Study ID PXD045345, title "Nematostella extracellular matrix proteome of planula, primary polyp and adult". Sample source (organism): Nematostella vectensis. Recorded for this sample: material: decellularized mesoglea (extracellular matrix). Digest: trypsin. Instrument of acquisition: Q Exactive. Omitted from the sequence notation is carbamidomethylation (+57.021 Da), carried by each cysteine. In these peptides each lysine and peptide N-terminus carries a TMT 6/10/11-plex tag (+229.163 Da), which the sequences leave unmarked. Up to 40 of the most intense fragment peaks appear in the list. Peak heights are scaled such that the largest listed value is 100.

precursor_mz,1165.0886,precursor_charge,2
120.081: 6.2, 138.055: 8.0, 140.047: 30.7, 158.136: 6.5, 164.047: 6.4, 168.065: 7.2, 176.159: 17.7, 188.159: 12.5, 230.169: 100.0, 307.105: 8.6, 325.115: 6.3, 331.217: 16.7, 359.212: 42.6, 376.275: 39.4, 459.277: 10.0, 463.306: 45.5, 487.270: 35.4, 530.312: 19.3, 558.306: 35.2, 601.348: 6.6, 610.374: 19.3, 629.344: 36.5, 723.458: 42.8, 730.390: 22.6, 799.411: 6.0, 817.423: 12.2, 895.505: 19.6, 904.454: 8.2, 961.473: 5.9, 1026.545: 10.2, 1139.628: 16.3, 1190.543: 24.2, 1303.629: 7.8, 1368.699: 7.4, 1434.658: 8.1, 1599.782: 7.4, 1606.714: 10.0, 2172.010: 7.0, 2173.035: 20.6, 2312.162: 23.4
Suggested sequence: EQAATSSGGGDLMGDLFSK
How sure: very strong
Competing matches: none close
Chemical formula: C93[13C]8H163N23[15N]2O35S | Calculated monoisotopic mass: 2328.1673 Da | Precursor mass error: -2.0 ppm | Intensity explained: 80% | Backbone bonds with an ion: 15 of 18 | Organism: Nematostella vectensis | Stretches of unproven order: G9-D11, G14-D15
Marked peaks:
120.081: 6.2 <imm F>, 138.055: 8.0 <n/a>, 140.047: 30.7 <n/a>, 158.136: 6.5 <n/a>, 164.047: 6.4 <n/a>, 168.065: 7.2 <n/a>, 176.159: 17.7 <n/a>, 188.159: 12.5 <n/a>, 230.169: 100.0 <intact tag>, 307.105: 8.6 <n/a>, 325.115: 6.3 <n/a>, 331.217: 16.7 <a1>, 359.212: 42.6 <b1>, 376.275: 39.4 <y1>, 459.277: 10.0 <a2>, 463.306: 45.5 <y2>, 487.270: 35.4 <b2>, 530.312: 19.3 <a3>, 558.306: 35.2 <b3>, 601.348: 6.6 <a4>, 610.374: 19.3 <y3>, 629.344: 36.5 <b4>, 723.458: 42.8 <y4>, 730.390: 22.6 <b5>, 799.411: 6.0 <b6-H2O>, 817.423: 12.2 <b6>, 895.505: 19.6 <y6>, 904.454: 8.2 <b7>, 961.473: 5.9 <b8>, 1026.545: 10.2 <y7>, 1139.628: 16.3 <y8>, 1190.543: 24.2 <b11>, 1303.629: 7.8 <b12>, 1368.699: 7.4 <y11>, 1434.658: 8.1 <b13>, 1599.782: 7.4 <y14>, 1606.714: 10.0 <b15>, 2172.010: 7.0 <n/a>, 2173.035: 20.6 <n/a>, 2312.162: 23.4 <n/a>